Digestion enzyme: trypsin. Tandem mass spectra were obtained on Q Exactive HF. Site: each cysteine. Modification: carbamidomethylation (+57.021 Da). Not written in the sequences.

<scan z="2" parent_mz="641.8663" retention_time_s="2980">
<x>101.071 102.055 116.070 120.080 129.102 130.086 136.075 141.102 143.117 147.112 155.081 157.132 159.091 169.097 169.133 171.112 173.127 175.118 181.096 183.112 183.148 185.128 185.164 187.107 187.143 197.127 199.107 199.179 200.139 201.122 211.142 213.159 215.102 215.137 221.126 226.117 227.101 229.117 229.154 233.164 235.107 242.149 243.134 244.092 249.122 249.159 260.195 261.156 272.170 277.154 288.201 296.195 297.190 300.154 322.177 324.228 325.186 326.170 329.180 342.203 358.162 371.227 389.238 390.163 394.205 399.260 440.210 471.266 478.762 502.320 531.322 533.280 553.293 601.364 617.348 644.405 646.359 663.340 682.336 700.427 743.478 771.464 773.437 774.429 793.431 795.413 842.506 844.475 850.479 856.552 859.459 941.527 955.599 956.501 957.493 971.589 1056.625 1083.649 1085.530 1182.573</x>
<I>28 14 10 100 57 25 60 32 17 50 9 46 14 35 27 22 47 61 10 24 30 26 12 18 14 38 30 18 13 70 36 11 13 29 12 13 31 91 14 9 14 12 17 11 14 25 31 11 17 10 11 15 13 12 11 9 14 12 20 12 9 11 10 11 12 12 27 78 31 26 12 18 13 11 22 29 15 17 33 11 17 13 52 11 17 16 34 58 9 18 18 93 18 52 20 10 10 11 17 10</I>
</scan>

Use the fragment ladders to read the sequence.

The precursor m/z of 641.8663 at charge 2+ translates to a neutral mass of 1281.718 Da.

The y series is read from the C-terminus and starts from water plus a proton (19.018):
y1 147.112: +128.094 = K
y2 260.195: +113.083 = L/I
y3 389.238: +129.043 = E
y4 502.320: +113.082 = L/I
y5 617.348: +115.028 = D
y(n) 773.437: +156.089 = a gap that may be R, or G + V (this step gives no order)
y(n) 844.475: +71.038 = A
y(n) 941.527: +97.052 = P
MH+ exceeds the last y ion by 341.20, corresponding to a stretch of undetermined residues

From a start of one proton (1.007), the b ions read from the N-terminal end:
b2 229.117: +228.110 = a gap that may be D + L/I, or E + V, or M + P (this step gives no order)
b3 342.203: +113.086 = L/I

Together the steps give [228.110 Da]LPA[156.089 Da]DLELK, with each open stretch written as its mass. Leu and Ile weigh the same, so both are written L.

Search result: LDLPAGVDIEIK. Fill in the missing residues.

228.110 Da is LD, whose residues add up to 228.111.
156.089 Da is GV, whose residues add up to 156.090.
The peptide's calculated mass is 1281.718 Da.

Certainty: 0.99
Annotated peaks:
147.112,y1
260.195,y2
389.238,y3
502.320,y4
617.348,y5
773.437,y7
844.475,y8
941.527,y9
471.266,y9(2+)
229.117,b2
342.203,b3
129.102,y1-H2O
130.086,y1-NH3
371.227,y3-H2O
201.122,a2
226.117,int. PAG
325.186,int. PAGV
326.170,int. DLP
358.162,int. DIE
440.210,int. PAGVD
553.293,int. PAGVDI
102.055,imm. E
Likely co-fragmented peptide: TVQIAAVVDVIR, 2+, precursor 642.39. Ions: y1 175.118, y2 288.201, b3 329.180, y5 601.364, y6 700.427, y7 771.464, y8 842.506, y10 1083.649